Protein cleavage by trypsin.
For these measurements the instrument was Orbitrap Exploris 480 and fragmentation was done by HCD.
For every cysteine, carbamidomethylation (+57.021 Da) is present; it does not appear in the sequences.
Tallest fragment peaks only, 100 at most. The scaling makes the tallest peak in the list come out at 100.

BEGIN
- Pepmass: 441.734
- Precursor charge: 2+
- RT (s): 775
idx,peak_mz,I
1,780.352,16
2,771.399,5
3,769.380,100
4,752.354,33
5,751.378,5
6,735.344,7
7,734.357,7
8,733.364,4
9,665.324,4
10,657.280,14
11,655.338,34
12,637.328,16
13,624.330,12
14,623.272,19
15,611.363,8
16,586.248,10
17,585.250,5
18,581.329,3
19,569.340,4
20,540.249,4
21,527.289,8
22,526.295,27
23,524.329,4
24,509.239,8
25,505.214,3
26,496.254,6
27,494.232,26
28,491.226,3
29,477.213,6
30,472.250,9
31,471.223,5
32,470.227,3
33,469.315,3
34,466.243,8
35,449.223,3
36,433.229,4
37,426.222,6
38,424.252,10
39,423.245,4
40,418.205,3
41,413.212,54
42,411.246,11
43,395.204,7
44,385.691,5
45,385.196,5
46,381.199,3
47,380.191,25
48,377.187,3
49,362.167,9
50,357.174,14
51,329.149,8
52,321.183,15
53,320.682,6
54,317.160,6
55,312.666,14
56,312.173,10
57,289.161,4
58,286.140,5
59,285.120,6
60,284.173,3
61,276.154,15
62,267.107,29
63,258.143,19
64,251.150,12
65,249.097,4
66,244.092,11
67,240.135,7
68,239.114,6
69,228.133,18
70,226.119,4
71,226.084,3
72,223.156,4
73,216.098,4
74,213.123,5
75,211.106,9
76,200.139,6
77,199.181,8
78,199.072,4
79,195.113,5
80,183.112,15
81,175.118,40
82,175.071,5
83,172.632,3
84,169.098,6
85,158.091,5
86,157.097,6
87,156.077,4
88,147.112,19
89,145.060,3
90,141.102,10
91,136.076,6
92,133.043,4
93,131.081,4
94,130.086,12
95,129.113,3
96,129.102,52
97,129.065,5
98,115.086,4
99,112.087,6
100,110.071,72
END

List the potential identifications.
INELHEK
Reliability: almost certain

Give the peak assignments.
110.071: immonium H, 129.102: y1-H2O, 130.086: y1-NH3, 147.112: y1, 200.139: a2, 211.106: b2-NH3, 216.098: int(NE-CO), 223.156: int(LH-CO), 228.133: b2, 239.114: int(HE-CO), 244.092: int(NE), 249.097: int(HE-H2O), 251.150: int(LH), 258.143: y2-H2O, 267.107: int(HE), 276.154: y2, 357.174: b3, 380.191: int(ELH), 385.196: y6++, 395.204: y3-H2O, 413.212: y3, 494.232: int(NELH), 526.295: y4, 637.328: y5-H2O, 655.338: y5, 752.354: y6-NH3, 769.380: y6

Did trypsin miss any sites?
No missed cleavages.

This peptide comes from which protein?
Serine protease FAM111B (FAM111B, Q6SJ93), residues 201 to 207.

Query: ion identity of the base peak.
You are looking at y6 at m/z 769.380, which corresponds to the last 6 residues (NELHEK), charge 1+.